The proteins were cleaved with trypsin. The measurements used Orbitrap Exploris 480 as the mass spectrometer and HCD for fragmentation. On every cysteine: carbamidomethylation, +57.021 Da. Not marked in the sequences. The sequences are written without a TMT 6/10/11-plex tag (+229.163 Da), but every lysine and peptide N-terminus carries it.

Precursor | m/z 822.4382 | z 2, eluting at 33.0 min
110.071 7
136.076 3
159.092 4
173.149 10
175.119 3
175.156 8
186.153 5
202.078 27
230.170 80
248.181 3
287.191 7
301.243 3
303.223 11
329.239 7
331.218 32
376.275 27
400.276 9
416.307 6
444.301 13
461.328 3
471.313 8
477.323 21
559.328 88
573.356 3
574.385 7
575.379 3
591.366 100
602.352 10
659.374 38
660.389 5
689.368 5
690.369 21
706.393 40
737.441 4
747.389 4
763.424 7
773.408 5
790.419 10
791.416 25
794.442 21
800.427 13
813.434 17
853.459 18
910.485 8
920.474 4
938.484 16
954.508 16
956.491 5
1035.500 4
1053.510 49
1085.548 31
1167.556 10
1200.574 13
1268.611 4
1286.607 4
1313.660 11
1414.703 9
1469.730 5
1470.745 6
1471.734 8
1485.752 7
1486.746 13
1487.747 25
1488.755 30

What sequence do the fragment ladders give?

Precursor record: m/z 822.4382 | charge 2+ | neutral mass 1642.862 Da.

The y-ion series, read from the C-terminus, with a start of 19.018 (water plus a proton):
y1 376.275: +357.257 = K(+229.16)
y2 477.323: +101.048 = T
y3 591.366: +114.043 = N
y4 706.393: +115.027 = tentatively D
y5 853.459: +147.066 = F
y6 954.508: +101.049 = T
y7 1085.548: +131.040 = M
y8 1200.574: +115.026 = D
y9 1313.660: +113.086 = L/I
MH+ - last y ion: 330.21 = T with the terminal +229.16

b ladder (N-terminus first), start = proton (1.007):
b1 331.218: +330.211 = T with the terminal +229.16
b2 444.301: +113.083 = L/I
b3 559.328: +115.027 = D
b4 690.369: +131.041 = M
b5 791.416: +101.047 = T
b6 938.484: +147.068 = F
b7 1053.510: +115.026 = tentatively D
b8 1167.556: +114.046 = N
b9 1268.611: +101.055 = T
From the last b ion to the whole peptide (MH+, less water): 357.25 = K(+229.16)

Together the steps give TLDMTF[gap 115.026]NTK, with each open stretch written as its mass. I and L are not distinguished.

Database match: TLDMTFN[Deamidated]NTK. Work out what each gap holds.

N[Deamidated] accounts for the 115.026 gap (calc. 115.027).
Whole peptide: calculated 1642.864 Da, measured 1642.862.

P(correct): 0.99
Labelled peaks: whole tag = 230.170, a1 = 303.223, b1 = 331.218, y1 = 376.275, a2 = 416.307, b2 = 444.301, y2 = 477.323, b3 = 559.328, y3-H2O = 573.356, y3 = 591.366, y4-NH3 = 689.368, b4 = 690.369, y4 = 706.393, a5 = 763.424, b5-H2O = 773.408, b5 = 791.416, precursor-H2O^2+ = 813.434, y5 = 853.459, a6 = 910.485, b6-H2O = 920.474, b6 = 938.484, y6 = 954.508, b7-H2O = 1035.500, b7 = 1053.510, y7 = 1085.548, b8 = 1167.556, y8 = 1200.574, b9 = 1268.611, y9 = 1313.660